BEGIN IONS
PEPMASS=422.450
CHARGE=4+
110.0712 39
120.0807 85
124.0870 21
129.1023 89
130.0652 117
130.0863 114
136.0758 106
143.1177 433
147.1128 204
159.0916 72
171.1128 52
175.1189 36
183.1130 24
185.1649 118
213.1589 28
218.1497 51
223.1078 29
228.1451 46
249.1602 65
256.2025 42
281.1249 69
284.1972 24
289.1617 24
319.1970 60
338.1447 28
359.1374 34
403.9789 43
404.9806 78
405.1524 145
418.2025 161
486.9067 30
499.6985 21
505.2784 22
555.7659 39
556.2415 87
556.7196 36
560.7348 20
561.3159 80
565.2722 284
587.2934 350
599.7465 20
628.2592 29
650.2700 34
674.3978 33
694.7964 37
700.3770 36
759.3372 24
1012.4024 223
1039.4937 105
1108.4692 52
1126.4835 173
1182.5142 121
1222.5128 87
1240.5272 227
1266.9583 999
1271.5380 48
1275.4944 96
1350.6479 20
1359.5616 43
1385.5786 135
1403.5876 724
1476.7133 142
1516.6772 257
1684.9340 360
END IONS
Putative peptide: AVIYNPATQADWTAK with a calcium ion in place of two protons (+37.947 Da); the site is not settled
Assignment confidence: 90%
Protein's organism: Homo sapiens
Assignments:
147.1128 y1
218.1497 y2
319.1970 y3
505.2784 y4
1126.4835 y10
1240.5272 y11
1403.5876 y12
1516.6772 y13
171.1128 b2
284.1972 b3
1182.5142 b11
129.1023 y1-H2O
130.0863 y1-NH3
1012.4024 y9-NH3
1108.4692 y10-H2O
1222.5128 y11-H2O
1385.5786 y12-H2O
143.1177 a2
256.2025 a3
185.1649 int. VI-CO
213.1589 int. VI
136.0758 imm. Y
159.0916 imm. W

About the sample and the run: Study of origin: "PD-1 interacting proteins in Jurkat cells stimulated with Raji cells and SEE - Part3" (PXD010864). The sample comes from Homo sapiens. Experimental condition: strain: Jurkat T cells with Raji B cells; material: cell lysate; extract: Strep-Tactin affinity purification of PD-1 complexes. Proteins were digested with trypsin. Data acquired on Orbitrap Fusion Lumos. Charge deconvolution was applied to those fragments whose charge was readable.